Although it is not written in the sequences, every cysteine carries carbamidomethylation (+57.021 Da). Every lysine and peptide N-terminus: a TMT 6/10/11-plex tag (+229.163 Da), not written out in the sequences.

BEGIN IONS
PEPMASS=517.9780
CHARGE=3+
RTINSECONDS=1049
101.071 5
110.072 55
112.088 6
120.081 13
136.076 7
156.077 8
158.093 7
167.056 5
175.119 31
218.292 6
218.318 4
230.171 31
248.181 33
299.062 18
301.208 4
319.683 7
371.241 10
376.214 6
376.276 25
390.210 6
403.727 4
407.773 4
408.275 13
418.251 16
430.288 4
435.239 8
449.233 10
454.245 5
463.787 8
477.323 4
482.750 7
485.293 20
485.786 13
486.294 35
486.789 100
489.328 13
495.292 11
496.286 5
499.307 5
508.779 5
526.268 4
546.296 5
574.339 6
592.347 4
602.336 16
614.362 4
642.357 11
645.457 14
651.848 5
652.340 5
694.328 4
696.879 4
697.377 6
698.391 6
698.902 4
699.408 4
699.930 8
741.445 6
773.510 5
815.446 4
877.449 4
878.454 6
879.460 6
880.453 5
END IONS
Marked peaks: {"y1+": 376.28, "y4+": 645.46, "y5+": 773.51, "b2+": 495.29, "b3+": 642.36, "b4++": 390.21, "b5++": 454.25, "b6++": 482.75, "a3+": 614.36, "Q immonium": 101.07, "H immonium": 110.07, "F immonium": 120.08, "intact tag": 230.17}
Assignment: QHFHQGVLK - high
Mods: only the fixed ones | Precursor mass error: +2.2 ppm | Share of listed intensity explained: 26% | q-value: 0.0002 | From protein: Activating signal cointegrator 1 complex subunit 3 (Ascc3, F1LPQ2) | Position in protein: 520-528 | Organism: Rattus norvegicus | Precursor neutral mass: 1550.912 Da

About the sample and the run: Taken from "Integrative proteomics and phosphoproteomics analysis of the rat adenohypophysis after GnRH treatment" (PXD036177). The sample was sourced from Rattus norvegicus. Cleavage enzyme: trypsin. Precursors were fragmented using HCD; instrument: Q Exactive HF.